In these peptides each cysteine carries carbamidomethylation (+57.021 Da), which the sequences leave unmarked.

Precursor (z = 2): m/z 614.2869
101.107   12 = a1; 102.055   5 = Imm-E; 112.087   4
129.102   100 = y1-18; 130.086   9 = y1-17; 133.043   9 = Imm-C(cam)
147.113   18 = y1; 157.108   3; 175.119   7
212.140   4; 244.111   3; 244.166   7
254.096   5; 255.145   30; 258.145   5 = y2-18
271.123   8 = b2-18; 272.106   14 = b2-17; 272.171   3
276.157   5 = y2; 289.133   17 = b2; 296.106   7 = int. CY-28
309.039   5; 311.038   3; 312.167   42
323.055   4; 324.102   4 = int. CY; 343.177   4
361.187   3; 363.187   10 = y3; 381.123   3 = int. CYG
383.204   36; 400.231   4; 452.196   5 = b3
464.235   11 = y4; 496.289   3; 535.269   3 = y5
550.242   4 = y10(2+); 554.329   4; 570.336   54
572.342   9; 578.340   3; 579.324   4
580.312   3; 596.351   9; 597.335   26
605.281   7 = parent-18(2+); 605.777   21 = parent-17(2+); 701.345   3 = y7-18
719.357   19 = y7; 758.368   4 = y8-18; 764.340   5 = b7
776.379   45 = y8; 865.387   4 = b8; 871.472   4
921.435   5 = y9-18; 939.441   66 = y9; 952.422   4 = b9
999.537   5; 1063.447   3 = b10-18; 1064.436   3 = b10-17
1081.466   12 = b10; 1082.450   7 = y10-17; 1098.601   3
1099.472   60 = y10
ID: KCYGPSATSEK (near certain)
PTMs: only the fixed ones; Chemical formula: C51H82N14O19S; Calculated mass: 1226.5601 Da; Mass error: -0.7 ppm; Bonds covered: 9 of 10; Precursor neutral mass: 1226.559 Da

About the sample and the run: enzyme=trypsin. Fragmentation was carried out by HCD, with Orbitrap Exploris 480 as the instrument.